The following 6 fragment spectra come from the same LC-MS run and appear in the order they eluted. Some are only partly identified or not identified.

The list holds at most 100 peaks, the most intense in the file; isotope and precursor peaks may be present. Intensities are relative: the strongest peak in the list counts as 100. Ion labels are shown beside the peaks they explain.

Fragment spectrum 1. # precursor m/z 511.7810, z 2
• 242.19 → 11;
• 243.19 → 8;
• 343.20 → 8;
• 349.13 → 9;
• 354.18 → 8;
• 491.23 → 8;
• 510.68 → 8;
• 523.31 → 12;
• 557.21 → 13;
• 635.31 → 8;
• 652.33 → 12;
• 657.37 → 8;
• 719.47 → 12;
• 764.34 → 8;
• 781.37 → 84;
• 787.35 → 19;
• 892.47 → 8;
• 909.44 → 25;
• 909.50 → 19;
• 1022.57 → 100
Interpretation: no reliable match

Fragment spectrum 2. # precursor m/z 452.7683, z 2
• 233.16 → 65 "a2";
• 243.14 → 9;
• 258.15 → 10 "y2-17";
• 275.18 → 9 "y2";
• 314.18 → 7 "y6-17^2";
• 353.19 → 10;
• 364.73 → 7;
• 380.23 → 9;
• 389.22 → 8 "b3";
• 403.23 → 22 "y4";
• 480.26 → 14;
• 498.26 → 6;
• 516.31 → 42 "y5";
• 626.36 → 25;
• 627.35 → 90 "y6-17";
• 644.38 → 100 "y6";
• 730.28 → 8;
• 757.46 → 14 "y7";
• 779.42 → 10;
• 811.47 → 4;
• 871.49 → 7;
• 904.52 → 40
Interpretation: FIQLGAQK
ID confidence: 0.95
Mods: none; Cleavages seen: 5 of 7

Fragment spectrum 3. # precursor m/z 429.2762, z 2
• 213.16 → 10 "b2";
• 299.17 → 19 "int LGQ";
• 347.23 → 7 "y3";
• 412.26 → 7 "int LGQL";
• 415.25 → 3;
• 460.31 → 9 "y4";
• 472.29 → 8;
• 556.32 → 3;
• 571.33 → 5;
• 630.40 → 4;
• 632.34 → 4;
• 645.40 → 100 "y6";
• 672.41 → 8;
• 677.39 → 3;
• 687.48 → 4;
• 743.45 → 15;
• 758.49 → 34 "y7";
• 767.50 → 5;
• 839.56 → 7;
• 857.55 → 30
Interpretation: VLGQLISK
ID confidence: 0.80

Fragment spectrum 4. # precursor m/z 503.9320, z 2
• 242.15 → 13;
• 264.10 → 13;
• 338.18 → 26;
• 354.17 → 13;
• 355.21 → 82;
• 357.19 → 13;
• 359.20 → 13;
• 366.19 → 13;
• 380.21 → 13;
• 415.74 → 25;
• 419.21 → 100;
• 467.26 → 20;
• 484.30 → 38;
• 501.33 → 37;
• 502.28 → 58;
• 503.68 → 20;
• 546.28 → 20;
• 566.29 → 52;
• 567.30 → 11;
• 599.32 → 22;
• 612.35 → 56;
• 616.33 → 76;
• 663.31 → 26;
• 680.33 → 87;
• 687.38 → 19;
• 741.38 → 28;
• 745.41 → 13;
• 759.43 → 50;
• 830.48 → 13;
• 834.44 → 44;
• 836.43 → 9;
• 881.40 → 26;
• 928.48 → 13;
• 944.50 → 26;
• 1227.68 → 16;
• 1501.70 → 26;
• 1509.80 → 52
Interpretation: unknown

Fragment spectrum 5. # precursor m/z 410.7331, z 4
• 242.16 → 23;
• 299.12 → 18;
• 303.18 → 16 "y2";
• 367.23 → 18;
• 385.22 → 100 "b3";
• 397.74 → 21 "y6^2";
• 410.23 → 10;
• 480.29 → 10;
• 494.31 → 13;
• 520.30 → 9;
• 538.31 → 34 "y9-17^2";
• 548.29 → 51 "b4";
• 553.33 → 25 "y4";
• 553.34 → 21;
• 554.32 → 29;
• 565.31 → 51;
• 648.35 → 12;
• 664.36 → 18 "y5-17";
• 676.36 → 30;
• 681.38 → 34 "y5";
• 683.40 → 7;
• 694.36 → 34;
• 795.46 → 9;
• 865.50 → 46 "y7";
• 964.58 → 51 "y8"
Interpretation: RLDYQVALQHLQR
ID confidence: 0.99
Mods: none; Cleavages seen: 8 of 12

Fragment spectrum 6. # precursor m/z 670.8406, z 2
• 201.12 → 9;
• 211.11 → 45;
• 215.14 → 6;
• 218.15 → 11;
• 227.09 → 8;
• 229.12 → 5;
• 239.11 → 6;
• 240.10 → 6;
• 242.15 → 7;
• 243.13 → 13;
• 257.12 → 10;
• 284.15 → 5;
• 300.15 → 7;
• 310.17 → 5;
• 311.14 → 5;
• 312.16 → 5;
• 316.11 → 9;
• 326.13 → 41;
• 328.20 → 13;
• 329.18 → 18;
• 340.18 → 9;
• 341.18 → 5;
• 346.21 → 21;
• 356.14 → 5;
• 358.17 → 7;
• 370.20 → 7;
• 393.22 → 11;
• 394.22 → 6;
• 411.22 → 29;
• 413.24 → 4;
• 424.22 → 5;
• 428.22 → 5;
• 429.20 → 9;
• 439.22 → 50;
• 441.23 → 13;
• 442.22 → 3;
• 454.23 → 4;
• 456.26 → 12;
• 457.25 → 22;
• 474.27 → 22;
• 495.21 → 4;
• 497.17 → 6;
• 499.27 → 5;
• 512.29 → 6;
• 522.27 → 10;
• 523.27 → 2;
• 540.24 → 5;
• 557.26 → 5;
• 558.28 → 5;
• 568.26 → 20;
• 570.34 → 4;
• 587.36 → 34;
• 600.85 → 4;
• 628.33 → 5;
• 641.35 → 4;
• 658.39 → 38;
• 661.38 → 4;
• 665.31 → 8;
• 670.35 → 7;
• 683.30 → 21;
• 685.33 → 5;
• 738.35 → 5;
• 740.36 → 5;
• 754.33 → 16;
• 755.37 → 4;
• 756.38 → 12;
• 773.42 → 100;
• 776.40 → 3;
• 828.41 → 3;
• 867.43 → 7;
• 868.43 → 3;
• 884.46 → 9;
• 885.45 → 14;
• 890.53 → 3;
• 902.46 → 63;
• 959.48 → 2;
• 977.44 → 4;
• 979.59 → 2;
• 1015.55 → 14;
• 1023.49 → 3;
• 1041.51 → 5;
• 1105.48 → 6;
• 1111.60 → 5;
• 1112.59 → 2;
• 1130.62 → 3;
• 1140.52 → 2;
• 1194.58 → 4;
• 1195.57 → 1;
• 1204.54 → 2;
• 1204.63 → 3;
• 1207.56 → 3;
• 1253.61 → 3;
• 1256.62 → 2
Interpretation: unidentified

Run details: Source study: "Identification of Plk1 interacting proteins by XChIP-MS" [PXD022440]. In terms of species, the sample is from Xenopus laevis. The sample: material: chromatin immunoprecipitate from sperm nuclei replicated in egg extract; extract: formaldehyde cross-linked chromatin immunoprecipitation, in-gel tryptic digest. Proteins were subjected to digestion with trypsin. Acquisition was done on TripleTOF 4600.